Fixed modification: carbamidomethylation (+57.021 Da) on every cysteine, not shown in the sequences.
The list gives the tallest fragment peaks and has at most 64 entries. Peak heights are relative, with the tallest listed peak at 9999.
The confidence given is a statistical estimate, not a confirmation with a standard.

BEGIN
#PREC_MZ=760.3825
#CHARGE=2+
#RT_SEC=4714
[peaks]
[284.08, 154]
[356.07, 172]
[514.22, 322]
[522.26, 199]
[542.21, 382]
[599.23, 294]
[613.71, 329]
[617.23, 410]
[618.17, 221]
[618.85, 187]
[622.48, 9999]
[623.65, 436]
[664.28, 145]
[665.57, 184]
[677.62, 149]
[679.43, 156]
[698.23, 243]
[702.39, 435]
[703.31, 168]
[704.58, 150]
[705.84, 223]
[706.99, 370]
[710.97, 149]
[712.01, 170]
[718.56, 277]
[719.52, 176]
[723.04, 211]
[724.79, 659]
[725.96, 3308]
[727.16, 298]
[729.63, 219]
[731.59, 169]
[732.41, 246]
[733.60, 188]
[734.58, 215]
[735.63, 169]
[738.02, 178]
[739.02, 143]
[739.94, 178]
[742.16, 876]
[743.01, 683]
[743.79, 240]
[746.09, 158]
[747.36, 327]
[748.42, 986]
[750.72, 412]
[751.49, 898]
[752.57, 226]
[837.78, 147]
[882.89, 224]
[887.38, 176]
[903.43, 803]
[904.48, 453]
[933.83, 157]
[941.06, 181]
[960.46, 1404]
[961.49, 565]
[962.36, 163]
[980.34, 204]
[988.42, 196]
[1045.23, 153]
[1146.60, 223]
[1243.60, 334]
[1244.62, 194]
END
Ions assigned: b4-H2O at 542.21 | b5-H2O at 599.23 | y11 2+ at 622.48 | p-H2O 2+ at 751.49 | y8 at 903.43 | y8 iso1 at 904.48 | y9 at 960.46 | y9 iso1 at 961.49 | b9-H2O at 980.34 | y10 at 1146.60 | y11 at 1243.60 | y11 iso1 at 1244.62
Best candidate: EFPWGPNGLFEVK
Probability correct: 0.90
Mods: none; Chemical formula: C74H102N16O19; Calculated monoisotopic mass: 1518.7507 Da; Precursor mass error: -0.2 ppm; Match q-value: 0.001

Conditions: Digested with trypsin. The fragments were produced by CID. Fragment masses are of low resolution, good to about 0.5 m/z.